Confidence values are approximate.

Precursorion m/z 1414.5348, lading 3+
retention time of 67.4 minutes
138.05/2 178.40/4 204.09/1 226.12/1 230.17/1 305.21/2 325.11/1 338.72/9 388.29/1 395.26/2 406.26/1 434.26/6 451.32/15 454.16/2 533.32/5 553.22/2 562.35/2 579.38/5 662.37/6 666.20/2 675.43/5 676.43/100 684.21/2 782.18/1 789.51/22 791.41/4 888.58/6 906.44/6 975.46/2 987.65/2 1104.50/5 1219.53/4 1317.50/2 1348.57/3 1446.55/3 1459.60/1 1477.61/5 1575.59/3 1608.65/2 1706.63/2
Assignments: 451.32: y1; 579.38: y2; 676.43: y3; 338.72: y3++; 789.51: y4; 395.26: y4++; 888.58: y5; 987.65: y6; 434.26: b1; 533.32: b2; 662.37: b3; 791.41: b4; 906.44: b5; 1317.50: b8; 1446.55: b9; 1575.59: b10; 1706.63: b11; 562.35: y2-NH3; 975.46: b6-H3PO4; 1104.50: b7-H3PO4; 1219.53: b8-H3PO4; 1348.57: b9-H3PO4; 1477.61: b10-H3PO4; 1608.65: b11-H3PO4; 406.26: a1; 226.12: internal PQ; 305.21: tag ion
Candidate: [TMTpro]-EVEEDS[Phospho]EDEEMS[Phospho]EDEEDDS[Phospho]S[Phospho]GEEVVIPQK[TMTpro] - 0.98
Chemical formula: C147[13C]14H255N33[15N]4O85P4S
Calculated mass: 4240.5791 Da
Cleavages seen: 15 of 28
From protein: Nucleolin (NCL, P19338)
Species: Homo sapiens

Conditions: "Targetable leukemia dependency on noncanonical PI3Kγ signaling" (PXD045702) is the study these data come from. In terms of species, the sample is from Homo sapiens. Recorded for this sample: extract: phosphopeptide enrichment (Fe-NTA). Protein digestion was performed with trypsin. Spectra were recorded on Orbitrap Fusion Lumos using HCD fragmentation.